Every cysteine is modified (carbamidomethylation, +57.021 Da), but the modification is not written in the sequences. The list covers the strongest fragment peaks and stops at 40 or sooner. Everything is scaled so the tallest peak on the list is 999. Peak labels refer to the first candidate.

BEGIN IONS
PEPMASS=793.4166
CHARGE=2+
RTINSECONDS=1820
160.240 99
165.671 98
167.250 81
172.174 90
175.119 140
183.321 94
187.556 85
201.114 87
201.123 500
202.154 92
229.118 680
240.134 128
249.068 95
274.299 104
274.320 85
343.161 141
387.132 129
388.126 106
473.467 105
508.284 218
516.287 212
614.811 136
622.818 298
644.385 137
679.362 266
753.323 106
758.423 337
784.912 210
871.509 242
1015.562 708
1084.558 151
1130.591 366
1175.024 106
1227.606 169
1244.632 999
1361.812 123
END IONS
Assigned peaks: 175.119 is y(1), 516.287 is y(4), 644.385 is y(5), 758.423 is y(6), 871.509 is y(7), 1015.562 is y(9), 508.284 is y(9)^2+, 1130.591 is y(10), 1244.632 is y(11), 622.818 is y(11)^2+, 679.362 is y(12)^2+, 229.118 is b(2), 1227.606 is y(11)-17, 201.123 is a(2), 343.161 is internal IND
Putative peptide: DLINDGSINKNNIR, 0.99
PTMs: none; Formula: C65H112N22O24; Monoisotopic mass: 1584.8220 Da; Error: -2.1 ppm; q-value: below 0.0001; Taxon: Flavobacterium johnsoniae; Precursor neutral mass: 1584.819 Da; Residues whose order the peaks leave open: D1-L2, G6-S7, N11-I13

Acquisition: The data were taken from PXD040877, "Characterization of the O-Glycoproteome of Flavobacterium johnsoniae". The origin of the sample is Flavobacterium johnsoniae UW101. Proteins were digested with trypsin. Mass spectrometer: Orbitrap Fusion Lumos.